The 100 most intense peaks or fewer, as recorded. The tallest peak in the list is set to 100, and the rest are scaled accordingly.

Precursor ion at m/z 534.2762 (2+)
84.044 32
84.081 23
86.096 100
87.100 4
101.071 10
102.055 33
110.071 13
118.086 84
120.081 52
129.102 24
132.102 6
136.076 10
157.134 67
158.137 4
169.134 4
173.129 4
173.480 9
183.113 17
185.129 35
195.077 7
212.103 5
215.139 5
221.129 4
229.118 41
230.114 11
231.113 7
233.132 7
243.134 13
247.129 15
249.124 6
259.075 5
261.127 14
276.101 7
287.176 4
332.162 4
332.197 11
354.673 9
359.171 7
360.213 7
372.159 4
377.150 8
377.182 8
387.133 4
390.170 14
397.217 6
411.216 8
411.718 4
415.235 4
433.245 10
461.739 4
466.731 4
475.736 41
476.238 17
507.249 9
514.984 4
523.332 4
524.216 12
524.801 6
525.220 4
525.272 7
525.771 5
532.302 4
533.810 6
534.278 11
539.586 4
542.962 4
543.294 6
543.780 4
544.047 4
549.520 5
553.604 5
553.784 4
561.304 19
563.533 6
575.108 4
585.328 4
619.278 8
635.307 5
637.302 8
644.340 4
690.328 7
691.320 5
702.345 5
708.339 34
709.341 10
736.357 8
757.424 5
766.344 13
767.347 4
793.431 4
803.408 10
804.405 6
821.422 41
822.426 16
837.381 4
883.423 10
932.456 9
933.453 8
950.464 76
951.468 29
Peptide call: ALFTQM[Oxidation]LEV, 99%
Modifications: oxidation on M6; Molecular formula: C48H78N10O15S; Monoisotopic mass: 1066.5369 Da; Error: +0.9 ppm; Explained intensity: 74%; Bond coverage: 7 of 8; Measured neutral mass: 1066.538 Da; Stretches of unproven order: A1-L2
Peak assignments: 84.044: immonium E-H2O, 86.096: immonium L/I, 87.100: immonium L/I isotope, 101.071: immonium Q, 102.055: immonium E, 118.086: y1, 120.081: immonium F, 157.134: a2, 158.137: a2 isotope, 185.129: b2, 212.103: internal TQ-H2O, 215.139: internal LE-CO, 221.129: internal FT-CO, 229.118: y2-H2O, 230.114: internal TQ, 231.113: internal FT-H2O, 233.132: internal M[Oxidation]L-CO, 243.134: internal LE, 247.129: y2, 249.124: internal FT, 261.127: internal M[Oxidation]L, 276.101: internal QM[Oxidation], 332.197: b3, 359.171: internal FTQ-H2O, 360.213: y3, 372.159: internal M[Oxidation]LE-H2O, 377.150: internal TQM[Oxidation], 377.182: internal FTQ, 390.170: internal M[Oxidation]LE, 415.235: b4-H2O, 433.245: b4, 507.249: y4, 524.216: internal FTQM[Oxidation], 525.220: internal FTQM[Oxidation] isotope, 525.272: parent-H2O 2+, 525.771: parent-H2O 2+ isotope, 534.278: parent 2+, 543.294: b5-H2O, 561.304: b5, 635.307: y5, 644.340: b6-CH4SO, 690.328: b6-H2O, 708.339: b6, 709.341: b6 isotope, 736.357: y6, 757.424: b7-CH4SO, 793.431: a7, 803.408: b7-H2O, 804.405: b7-H2O isotope, 821.422: b7, 822.426: b7 isotope, 883.423: y7, 932.456: b8-H2O, 933.453: b8-H2O isotope, 950.464: b8, 951.468: b8 isotope

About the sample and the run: Sample: Homo sapiens. The sample: run type: fraction series; strain: SK-N-MC expressing HLA-A*02:01; material: cells; health: Ewing sarcoma; treatment: interferon gamma; dose: 100 IU/mL; time: 24 h; extract: HLA class I peptides (bb7.2 immunoprecipitation); fraction: 8. Keep in mind that nobody digested this sample with a protease before measuring it. Fragmentation: HCD; instrument: Orbitrap Fusion.